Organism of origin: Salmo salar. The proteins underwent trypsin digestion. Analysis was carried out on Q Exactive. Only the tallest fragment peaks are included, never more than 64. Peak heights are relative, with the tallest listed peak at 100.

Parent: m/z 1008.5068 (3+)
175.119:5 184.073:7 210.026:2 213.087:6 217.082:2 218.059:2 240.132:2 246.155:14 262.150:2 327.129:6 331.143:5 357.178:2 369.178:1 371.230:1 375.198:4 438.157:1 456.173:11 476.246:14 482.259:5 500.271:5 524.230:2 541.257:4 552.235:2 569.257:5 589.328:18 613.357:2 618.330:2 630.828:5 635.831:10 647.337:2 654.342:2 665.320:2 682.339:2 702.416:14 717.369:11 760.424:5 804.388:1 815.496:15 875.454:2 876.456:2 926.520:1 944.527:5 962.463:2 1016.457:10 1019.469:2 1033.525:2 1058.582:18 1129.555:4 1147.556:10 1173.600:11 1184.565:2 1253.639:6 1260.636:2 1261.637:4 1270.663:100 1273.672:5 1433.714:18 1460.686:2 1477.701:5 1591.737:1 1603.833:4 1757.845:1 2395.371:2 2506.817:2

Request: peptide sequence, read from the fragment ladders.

The precursor appears at m/z 1008.5068 with charge 3+; its neutral mass is 3022.499 Da.

y ions: C-terminus first, starting mass water plus a proton (19.018):
y1 175.119: +156.101 = R
y2 246.155: +71.036 = A
y3 375.198: +129.043 = E
y4 476.246: +101.048 = T
y5 589.328: +113.082 = L/I
y6 702.416: +113.088 = L/I
y7 815.496: +113.080 = L/I
y8 944.527: +129.031 = E
y9 1058.582: +114.055 = N
y10 1173.600: +115.018 = D
y11 1270.663: +97.063 = P
y12 1433.714: +163.051 = Y
y14 1603.833: +170.119 = a gap consistent with A + V, or G + L/I
From the last y ion to the whole peptide (MH+): 1419.67 = an unread stretch

Reading the b ions from the N-terminus, with a proton (1.007) as the start:
b? 371.230: +370.223 = an unread stretch
b? 500.271: +129.041 = E
b? 613.357: +113.086 = L/I
b? 760.424: +147.067 = F
b? 875.454: +115.030 = D
b? 1033.525: +158.071 = a gap consistent with A + S, or G + T
b? 1147.556: +114.031 = N
b? 1260.636: +113.080 = L/I
b? 1477.701: +217.065 = a gap consistent with C(+57.02) + G

Across the two ladders, b 1260.636 to the complement of y 1603.833: 160.04 = C(+57.02)
Across the two ladders, b 1477.701 to the complement of y 1603.833: 57.02 = G
Across the two ladders, b 1477.701 to the complement of y 1433.714: 113.10 = L/I

Combined: [gap 370.223]ELFD[gap 158.071]NLC(+57.02)GLYPDNELLLTEAR. These steps give only the mass of each gap. L is written for L/I.

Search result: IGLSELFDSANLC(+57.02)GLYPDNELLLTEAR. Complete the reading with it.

IGLS weighs 370.222, for the gap of 370.223.
SA weighs 158.069, for the gap of 158.071.
Total: 3022.496 Da calculated, 3022.499 Da from the precursor.

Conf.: high, 99%
Peak annotations: y1 175.119; PD internal 213.087; SE internal 217.082; C(+57.02)G internal 218.059; y2 246.155; PDN internal 327.129; LC(+57.02)G internal 331.143; NEL internal 357.178; b4 371.230; y3 375.198; PDNE internal 456.173; y4 476.246; b5-H2O 482.259; b5 500.271; PDNEL internal 569.257; y5 589.328; b6 613.357; y11^2 635.831; PDNELL internal 682.339; y6 702.416; y12^2 717.369; b7 760.424; y7 815.496; b8 875.454; b8 iso1 876.456; y8-H2O 926.520; y8 944.527; b10 1033.525; y9 1058.582; b11-H2O 1129.555; b11 1147.556; y10 1173.600; y11-NH3 1253.639; b12 1260.636; y11 1270.663; y12 1433.714; b14-NH3 1460.686; b14 1477.701; y14 1603.833